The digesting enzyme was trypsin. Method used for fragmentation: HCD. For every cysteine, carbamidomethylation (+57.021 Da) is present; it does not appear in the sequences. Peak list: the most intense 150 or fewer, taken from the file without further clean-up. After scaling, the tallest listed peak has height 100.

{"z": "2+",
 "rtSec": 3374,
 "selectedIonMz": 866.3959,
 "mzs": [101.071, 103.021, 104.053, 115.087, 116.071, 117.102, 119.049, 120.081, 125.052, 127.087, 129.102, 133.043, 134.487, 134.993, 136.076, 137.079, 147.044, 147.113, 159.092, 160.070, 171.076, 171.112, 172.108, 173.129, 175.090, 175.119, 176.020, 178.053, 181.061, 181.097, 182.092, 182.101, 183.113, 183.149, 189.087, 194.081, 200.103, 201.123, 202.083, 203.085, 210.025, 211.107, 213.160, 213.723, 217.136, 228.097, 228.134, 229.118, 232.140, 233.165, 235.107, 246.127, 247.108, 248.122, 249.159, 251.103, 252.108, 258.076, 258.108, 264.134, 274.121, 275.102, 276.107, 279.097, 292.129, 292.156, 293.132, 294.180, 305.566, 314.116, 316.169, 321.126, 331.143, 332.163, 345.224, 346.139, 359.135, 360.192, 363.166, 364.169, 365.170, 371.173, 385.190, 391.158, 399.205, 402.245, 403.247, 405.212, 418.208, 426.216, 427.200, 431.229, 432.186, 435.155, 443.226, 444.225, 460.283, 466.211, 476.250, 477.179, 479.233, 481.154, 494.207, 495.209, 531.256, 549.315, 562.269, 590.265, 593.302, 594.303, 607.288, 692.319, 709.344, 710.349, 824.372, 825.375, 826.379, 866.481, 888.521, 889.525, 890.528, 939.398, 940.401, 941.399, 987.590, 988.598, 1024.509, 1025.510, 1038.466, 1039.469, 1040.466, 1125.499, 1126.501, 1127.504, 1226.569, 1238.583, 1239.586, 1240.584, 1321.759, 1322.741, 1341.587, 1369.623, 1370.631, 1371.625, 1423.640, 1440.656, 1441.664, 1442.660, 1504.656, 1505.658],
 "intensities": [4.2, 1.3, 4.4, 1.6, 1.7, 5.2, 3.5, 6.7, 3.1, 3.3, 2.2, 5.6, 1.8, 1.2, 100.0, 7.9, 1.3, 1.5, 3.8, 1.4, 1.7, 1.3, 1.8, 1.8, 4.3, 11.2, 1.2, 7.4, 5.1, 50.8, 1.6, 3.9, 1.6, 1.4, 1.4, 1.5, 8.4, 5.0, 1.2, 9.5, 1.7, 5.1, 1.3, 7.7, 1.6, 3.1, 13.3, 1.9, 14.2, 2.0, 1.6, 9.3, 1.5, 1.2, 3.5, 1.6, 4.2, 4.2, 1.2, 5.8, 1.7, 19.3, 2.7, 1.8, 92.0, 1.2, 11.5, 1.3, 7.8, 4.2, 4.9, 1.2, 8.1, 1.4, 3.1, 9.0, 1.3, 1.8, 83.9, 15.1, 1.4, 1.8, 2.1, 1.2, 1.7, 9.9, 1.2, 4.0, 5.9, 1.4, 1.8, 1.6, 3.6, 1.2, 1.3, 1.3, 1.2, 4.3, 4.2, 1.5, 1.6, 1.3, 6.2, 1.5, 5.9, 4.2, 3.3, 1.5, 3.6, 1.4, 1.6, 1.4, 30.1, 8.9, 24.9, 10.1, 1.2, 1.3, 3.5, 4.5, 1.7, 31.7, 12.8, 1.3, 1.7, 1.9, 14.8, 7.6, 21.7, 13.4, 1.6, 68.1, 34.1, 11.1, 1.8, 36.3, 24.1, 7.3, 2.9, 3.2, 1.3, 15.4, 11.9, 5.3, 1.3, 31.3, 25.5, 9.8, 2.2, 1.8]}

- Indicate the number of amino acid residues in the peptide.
  It contains 15 residues.

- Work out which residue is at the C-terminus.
  It is arginine (R).

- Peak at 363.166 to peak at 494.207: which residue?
  The step is 131.041; methionine (M) has residue mass 131.040 and matches it.

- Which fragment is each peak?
  imm(Q) = 101.071, imm(M) = 104.053, imm(F) = 120.081, imm(C(cam)) = 133.043, imm(Y) = 136.076, imm(Y) M+1 = 137.079, GL internal = 171.112, QA-CO internal = 172.108, LS-CO internal = 173.129, AM-CO internal = 175.090, y1 = 175.119, LS-H2O internal = 183.113, QA internal = 200.103, LS internal = 201.123, AM internal = 203.085, GLG internal = 228.134, y2 = 232.140, a2 = 264.134, b2-H2O = 274.121, b2-NH3 = 275.102, b2-NH3 M+1 = 276.107, b2 = 292.129, b2 M+1 = 293.132, AML internal = 316.169, QAM internal = 331.143, MLS internal = 332.163, y3 = 345.224, b3-NH3 = 346.139, b3 = 363.166, b3 M+1 = 364.169, b3 M+2 = 365.170, y4 = 402.245, y4 M+1 = 403.247, MLSV internal = 431.229, QAML internal = 444.225, a4 = 466.211, b4-NH3 = 477.179, b4 = 494.207, b4 M+1 = 495.209, y5 = 549.315, b5-NH3 = 590.265, b5 = 607.288, y6-NH3 = 692.319, y6 = 709.344, y6 M+1 = 710.349, y7 = 824.372, y7 M+1 = 825.375, y7 M+2 = 826.379, y8 = 939.398, y8 M+1 = 940.401, y8 M+2 = 941.399, y9 = 1038.466, y9 M+1 = 1039.469, y9 M+2 = 1040.466, y10 = 1125.499, y10 M+1 = 1126.501, y10 M+2 = 1127.504, y11 = 1238.583, y11 M+1 = 1239.586, y11 M+2 = 1240.584, y12 = 1369.623, y12 M+1 = 1370.631, y12 M+2 = 1371.625, y13-NH3 = 1423.640, y13 = 1440.656, y13 M+1 = 1441.664, y13 M+2 = 1442.660

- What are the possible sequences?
  YQAMLSVDDCFGLGR [99%]

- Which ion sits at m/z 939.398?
  It is y8 at m/z 939.398: the last 8 residues (DDCFGLGR), charge 1+.